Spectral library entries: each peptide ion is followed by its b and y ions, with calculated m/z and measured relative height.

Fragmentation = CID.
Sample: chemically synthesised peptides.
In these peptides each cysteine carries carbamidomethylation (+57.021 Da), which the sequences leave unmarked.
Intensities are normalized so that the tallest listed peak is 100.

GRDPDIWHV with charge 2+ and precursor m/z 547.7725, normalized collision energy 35
214.130	2	b2
255.145	19	y2
329.157	16	b3
383.698	1	y6(2+)
420.704	1	b7(2+)
441.224	8	y3
489.233	100	b8(2+)
519.262	8	y8(2+)
541.237	16	b5
554.309	4	y4
654.321	15	b6
766.388	14	y6
840.400	40	b7
881.415	2	y7

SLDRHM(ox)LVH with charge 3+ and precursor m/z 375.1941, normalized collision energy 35
156.077	13	y1
201.123	7	b2
255.145	2	y2
258.136	1	y4(2+)
305.159	10	b5(2+)
316.150	3	b3
326.665	3	y5(2+)
368.229	5	y3
404.716	10	y6(2+)
435.219	6	b7(2+)
462.229	100	y7(2+)
472.251	3	b4
484.753	10	b8(2+)
515.265	3	y4
518.771	7	y8(2+)
609.310	1	b5

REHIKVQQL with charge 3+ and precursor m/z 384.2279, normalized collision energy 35
132.102	12	y1
212.109	14	b3(2+)
260.160	4	y2
268.651	9	b4(2+)
286.151	7	b2
332.698	7	b5(2+)
364.737	5	y6(2+)
388.219	12	y3
423.210	38	b3
433.266	2	y7(2+)
446.262	55	b7(2+)
487.287	2	y4
510.291	100	b8(2+)
536.294	12	b4
615.382	5	y5

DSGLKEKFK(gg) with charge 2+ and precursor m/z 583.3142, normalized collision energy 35
260.088	6	b3
261.156	11	y1
373.172	6	b4
397.232	4	y5(2+)
408.224	12	y2
453.774	5	y6(2+)
482.285	19	y7(2+)
501.267	2	b5
525.801	100	y8(2+)
536.319	10	y3
630.309	5	b6
665.362	23	y4
758.404	5	b7
793.457	24	y5
905.473	5	b8
906.541	4	y6
963.562	1	y7

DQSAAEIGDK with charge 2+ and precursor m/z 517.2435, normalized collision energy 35
244.093	39	b2
262.140	2	y2
319.161	12	y3
331.125	8	b3
402.162	6	b4
432.245	12	y4
459.730	3	y9(2+)
473.199	6	b5
561.288	11	y5
602.242	4	b6
632.325	33	y6
703.362	25	y7
715.326	6	b7
772.347	7	b8
790.394	100	y8
887.374	3	b9

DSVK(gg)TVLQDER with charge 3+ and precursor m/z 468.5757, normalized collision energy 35
175.119	9	y1
203.066	12	b2
274.127	10	y4(2+)
302.135	7	b3
304.162	13	y2
323.164	2	b5(2+)
330.669	36	y5(2+)
372.698	13	b6(2+)
380.203	9	y6(2+)
419.188	30	y3
429.240	31	b7(2+)
430.727	38	y7(2+)
493.269	9	b8(2+)
544.273	11	b4
547.247	56	y4
550.783	6	b9(2+)
551.796	100	y8(2+)
601.330	62	y9(2+)
615.304	7	b10(2+)
644.846	5	y10(2+)
645.320	11	b5
660.331	39	y5
744.389	15	b6
759.400	1	y6
857.473	3	b7

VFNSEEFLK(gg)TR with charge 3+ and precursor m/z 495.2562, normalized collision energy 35
175.119	2	y1
247.144	17	b2
259.656	3	y3(2+)
276.167	17	y2
316.198	5	y4(2+)
361.187	3	b3
389.732	12	y5(2+)
454.253	3	y6(2+)
518.305	35	y3
562.291	22	y8(2+)
577.262	2	b5
604.801	1	b9(2+)
619.312	100	y9(2+)
631.389	12	y4
692.846	30	y10(2+)
706.304	7	b6
778.457	5	y5
853.373	9	b7
907.500	2	y6
966.457	1	b8

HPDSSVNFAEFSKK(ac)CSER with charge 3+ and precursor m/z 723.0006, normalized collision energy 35
235.119	11	b2
304.162	1	y2
369.164	1	b7(2+)
391.194	4	y3
425.216	8	y6(2+)
437.178	1	b4
442.698	2	b8(2+)
468.732	6	y7(2+)
478.217	3	b9(2+)
542.266	15	y8(2+)
542.738	1	b10(2+)
551.224	12	y4
606.788	7	y9(2+)
616.273	4	b11(2+)
623.278	5	b6
642.306	5	y10(2+)
659.789	4	b12(2+)
715.840	3	y11(2+)
721.330	4	y5
737.321	3	b7
772.862	6	y12(2+)
808.889	3	b14(2+)
822.396	5	y13(2+)
849.425	8	y6
865.912	11	y14(2+)
884.390	4	b8
888.904	3	b15(2+)
909.428	84	y15(2+)
932.420	2	b16(2+)
936.457	18	y7
955.427	7	b9
966.941	100	y16(2+)
996.941	5	b17(2+)
1015.468	100	y17(2+)
1083.525	7	y8
1084.469	8	b10
1212.568	5	y9
1231.538	4	b11
1283.605	2	y10
1318.570	2	b12
1446.665	1	b13
1544.716	1	y12

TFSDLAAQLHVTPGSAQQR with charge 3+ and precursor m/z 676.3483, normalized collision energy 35
249.123	8	b2
372.193	12	y7(2+)
422.717	1	y8(2+)
431.236	1	y3
451.182	1	b4
502.273	1	y4
540.781	4	y10(2+)
542.775	1	b10(2+)
564.266	4	b5
589.305	3	y5
592.309	3	b11(2+)
597.323	5	y11(2+)
635.304	4	b6
642.833	12	b12(2+)
646.327	4	y6
661.352	7	y12(2+)
696.871	16	y13(2+)
706.341	2	b7
732.389	26	y14(2+)
743.379	19	y7
763.386	1	b15(2+)
788.931	8	y15(2+)
834.399	2	b8
844.427	3	y8
846.445	8	y16(2+)
889.961	100	y17(2+)
943.496	2	y9
947.483	2	b9
963.495	1	y18(2+)
1284.658	3	b12